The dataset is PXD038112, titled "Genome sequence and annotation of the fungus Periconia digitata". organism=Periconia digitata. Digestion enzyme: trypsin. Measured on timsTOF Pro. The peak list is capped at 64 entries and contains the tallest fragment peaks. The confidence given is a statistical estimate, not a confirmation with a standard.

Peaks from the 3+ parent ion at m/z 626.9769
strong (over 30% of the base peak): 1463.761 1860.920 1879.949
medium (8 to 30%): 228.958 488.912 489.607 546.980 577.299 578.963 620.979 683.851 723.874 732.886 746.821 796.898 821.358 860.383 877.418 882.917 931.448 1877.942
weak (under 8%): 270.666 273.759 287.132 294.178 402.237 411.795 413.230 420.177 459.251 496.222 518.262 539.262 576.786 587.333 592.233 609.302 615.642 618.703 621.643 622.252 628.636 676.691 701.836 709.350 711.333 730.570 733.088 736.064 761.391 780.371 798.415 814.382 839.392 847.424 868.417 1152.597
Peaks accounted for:
- 287.132: b_3
- 576.786: y_10^2+
- 620.979: parent-18^3+
- 683.851: y_12^2+
- 709.350: b_7-18
- 723.874: y_13-17^2+
- 780.371: y_7
- 796.898: y_14^2+
- 814.382: b_15-18^2+
- 847.424: y_15^2+
- 860.383: y_8-17
- 877.418: y_8
- 1152.597: y_10
- 1463.761: y_13
Rank 1: QGTEPITFKPGMMVQSK
Estimated probability: 85%
Monoisotopic mass: 1877.9379 Da
Precursor error: -15.5 ppm
Bond coverage: 7 of 16
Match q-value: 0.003
Neutral mass: 1877.909 Da
Termini: one end was not made by the enzyme